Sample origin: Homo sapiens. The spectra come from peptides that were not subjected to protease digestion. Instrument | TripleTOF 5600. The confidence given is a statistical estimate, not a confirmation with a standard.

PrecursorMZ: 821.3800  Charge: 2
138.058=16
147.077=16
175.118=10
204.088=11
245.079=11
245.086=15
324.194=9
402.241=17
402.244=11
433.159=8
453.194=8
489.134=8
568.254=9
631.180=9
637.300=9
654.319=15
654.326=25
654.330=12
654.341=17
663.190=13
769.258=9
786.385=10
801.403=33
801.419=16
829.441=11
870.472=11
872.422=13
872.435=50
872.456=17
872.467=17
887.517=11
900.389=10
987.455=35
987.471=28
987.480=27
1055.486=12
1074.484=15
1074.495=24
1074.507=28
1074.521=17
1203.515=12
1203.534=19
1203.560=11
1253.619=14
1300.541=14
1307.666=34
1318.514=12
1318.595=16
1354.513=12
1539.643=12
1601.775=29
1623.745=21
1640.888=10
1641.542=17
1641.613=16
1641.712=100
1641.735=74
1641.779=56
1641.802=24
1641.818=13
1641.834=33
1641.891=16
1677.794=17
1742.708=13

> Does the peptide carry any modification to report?
Yep: cyclisation to pyroglutamate on the N-terminus.

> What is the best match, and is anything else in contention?
(-17.03)-QLVDESDAFHDNLR, very strong, 99%

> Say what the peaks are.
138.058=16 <?>
147.077=16 <?>
175.118=10 <y1>
204.088=11 <?>
245.079=11 <?>
245.086=15 <?>
324.194=9 <b3>
402.241=17 <?>
402.244=11 <y3>
433.159=8 <?>
453.194=8 <?>
489.134=8 <?>
568.254=9 <b5>
631.180=9 <?>
637.300=9 <y5-NH3>
654.319=15 <?>
654.326=25 <?>
654.330=12 <y5>
654.341=17 <?>
663.190=13 <?>
769.258=9 <?>
786.385=10 <?>
801.403=33 <y6>
801.419=16 <?>
829.441=11 <?>
870.472=11 <?>
872.422=13 <?>
872.435=50 <y7>
872.456=17 <?>
872.467=17 <?>
887.517=11 <?>
900.389=10 <?>
987.455=35 <?>
987.471=28 <y8>
987.480=27 <?>
1055.486=12 <?>
1074.484=15 <?>
1074.495=24 <y9>
1074.507=28 <?>
1074.521=17 <?>
1203.515=12 <?>
1203.534=19 <y10>
1203.560=11 <?>
1253.619=14 <?>
1300.541=14 <y11-H2O>
1307.666=34 <?>
1318.514=12 <?>
1318.595=16 <?>
1354.513=12 <?>
1539.643=12 <?>
1601.775=29 <?>
1623.745=21 <?>
1640.888=10 <?>
1641.542=17 <?>
1641.613=16 <?>
1641.712=100 <?>
1641.735=74 <?>
1641.779=56 <?>
1641.802=24 <?>
1641.818=13 <?>
1641.834=33 <?>
1641.891=16 <?>
1677.794=17 <?>
1742.708=13 <?>

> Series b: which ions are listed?
b3 and b5.

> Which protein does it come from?
Serglycin (SRGN, P10124), residues 121 to 134.

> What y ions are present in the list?
y1, y3, y5, y6, y7, y8, y9 and y10.

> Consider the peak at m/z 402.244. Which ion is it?
The ion at m/z 402.244 is y3, corresponding to the last 3 residues (NLR), charge 1+.